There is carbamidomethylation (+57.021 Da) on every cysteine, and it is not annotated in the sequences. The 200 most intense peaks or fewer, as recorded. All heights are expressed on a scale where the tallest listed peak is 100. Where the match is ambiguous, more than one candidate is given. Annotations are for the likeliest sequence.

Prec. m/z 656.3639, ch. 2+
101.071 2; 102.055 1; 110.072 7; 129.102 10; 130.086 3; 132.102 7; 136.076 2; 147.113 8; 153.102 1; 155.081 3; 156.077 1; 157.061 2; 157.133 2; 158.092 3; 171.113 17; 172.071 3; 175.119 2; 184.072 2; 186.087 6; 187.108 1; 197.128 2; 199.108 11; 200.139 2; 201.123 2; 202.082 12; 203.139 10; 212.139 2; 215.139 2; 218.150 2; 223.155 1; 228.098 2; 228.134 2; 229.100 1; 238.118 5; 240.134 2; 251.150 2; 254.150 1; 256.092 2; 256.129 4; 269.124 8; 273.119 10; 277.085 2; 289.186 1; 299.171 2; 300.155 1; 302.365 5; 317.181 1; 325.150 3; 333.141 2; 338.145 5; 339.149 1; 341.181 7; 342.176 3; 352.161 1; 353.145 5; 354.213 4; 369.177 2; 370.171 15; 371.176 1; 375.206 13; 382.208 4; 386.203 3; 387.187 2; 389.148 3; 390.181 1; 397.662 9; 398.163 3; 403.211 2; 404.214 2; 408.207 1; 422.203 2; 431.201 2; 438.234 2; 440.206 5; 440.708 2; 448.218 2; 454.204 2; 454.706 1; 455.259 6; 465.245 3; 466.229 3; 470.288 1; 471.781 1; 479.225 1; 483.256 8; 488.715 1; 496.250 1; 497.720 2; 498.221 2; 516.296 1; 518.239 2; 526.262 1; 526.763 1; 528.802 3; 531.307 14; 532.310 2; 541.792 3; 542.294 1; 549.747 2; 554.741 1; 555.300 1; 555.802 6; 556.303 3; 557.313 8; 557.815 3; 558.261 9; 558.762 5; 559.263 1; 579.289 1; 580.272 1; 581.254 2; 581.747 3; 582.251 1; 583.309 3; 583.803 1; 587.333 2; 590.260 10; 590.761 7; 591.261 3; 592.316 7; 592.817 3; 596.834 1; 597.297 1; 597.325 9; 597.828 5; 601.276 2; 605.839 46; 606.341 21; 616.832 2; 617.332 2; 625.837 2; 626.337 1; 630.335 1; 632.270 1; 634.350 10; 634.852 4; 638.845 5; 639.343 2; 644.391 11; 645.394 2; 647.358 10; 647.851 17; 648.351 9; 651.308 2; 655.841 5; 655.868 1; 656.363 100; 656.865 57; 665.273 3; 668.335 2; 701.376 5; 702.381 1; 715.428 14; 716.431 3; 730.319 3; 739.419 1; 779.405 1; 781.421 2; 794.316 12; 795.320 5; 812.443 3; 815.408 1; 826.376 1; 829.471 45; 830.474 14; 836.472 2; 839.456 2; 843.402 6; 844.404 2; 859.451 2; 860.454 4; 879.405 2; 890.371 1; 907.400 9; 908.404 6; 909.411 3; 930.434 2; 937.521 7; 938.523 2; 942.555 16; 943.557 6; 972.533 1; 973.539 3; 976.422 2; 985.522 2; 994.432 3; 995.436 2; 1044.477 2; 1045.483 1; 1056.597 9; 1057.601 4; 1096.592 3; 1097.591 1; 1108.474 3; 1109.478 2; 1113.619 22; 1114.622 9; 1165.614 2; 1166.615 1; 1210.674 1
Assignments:
y(1) 147.113
y(3) 375.206
y(4) 531.307
y(5) 644.391
y(6) 715.428
y(7) 829.471
y(8) 942.555
y(8)²⁺ 471.781
y(9) 1056.597
y(9)²⁺ 528.802
y(10) 1113.619
y(10)²⁺ 557.313
y(11) 1210.674
y(11)²⁺ 605.839
b(2) 199.108
b(3) 256.129
b(4) 370.171
b(5) 483.256
b(6) 597.297
b(7) 668.335
b(8) 781.421
b(9) 937.521
b(11) 1165.614
b(11)²⁺ 583.309
y(1)-H2O 129.102
y(1)-NH3 130.086
y(7)-NH3 812.443
y(10)-NH3 1096.592
y(11)-NH3²⁺ 597.325
b(3)-H2O 238.118
b(4)-H2O 352.161
b(4)-NH3 353.145
b(5)-H2O 465.245
b(5)-NH3 466.229
b(6)-H2O 579.289
b(6)-NH3 580.272
b(7)-NH3 651.308
a(2) 171.113
a(3) 228.134
a(4) 342.176
a(5) 455.259
precursor-H2O²⁺ 647.358
precursor-NH3²⁺ 647.851
precursor²⁺ 656.363
int. PG 155.081
int. NA-CO 158.092
int. GN 172.071
int. NA 186.087
int. PM 229.100
int. PGN 269.124
int. INA 299.171
int. PGNI 382.208
int. PGNIN 496.250
b(4) iso1 371.176
y(4) iso1 532.310
y(10)²⁺ iso1 557.815
y(11)-NH3²⁺ iso1 597.828
y(11)²⁺ iso1 606.341
y(5) iso1 645.394
precursor-NH3²⁺ iso1 648.351
precursor²⁺ iso1 656.865
y(6) iso1 716.431
y(7) iso1 830.474
b(9) iso1 938.523
y(8) iso1 943.557
y(9) iso1 1057.601
y(10)-NH3 iso1 1097.591
y(10) iso1 1114.622
b(11) iso1 1166.615
Proposed peptide: TPGNINAIRPMK, confident
Mods: none
Elemental formula: C56H98N18O16S
Monoisotopic mass: 1310.7129 Da
Matched intensity: 63%
Bond coverage: 10 of 11
Source protein: Cell shape-determining protein MreB (mreB_1, A0A0C9N220)
Location: 64-75
Taxon: Legionella pneumophila
Measured neutral mass: 1310.713 Da
Order not fixed by the main ion series: P10-M11
Further peaks fit a co-eluting peptide: AEHLDEAAALAAK (2+), giving y(2) 218.150, y(3) 289.186, b(3) 338.145, y(9) 859.451, b(9) 908.404, y(10) 972.533

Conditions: Organism(s): Legionella pneumophila. The protease here was trypsin. The mass spectrometer used was Q Exactive, with HCD as the fragmentation method.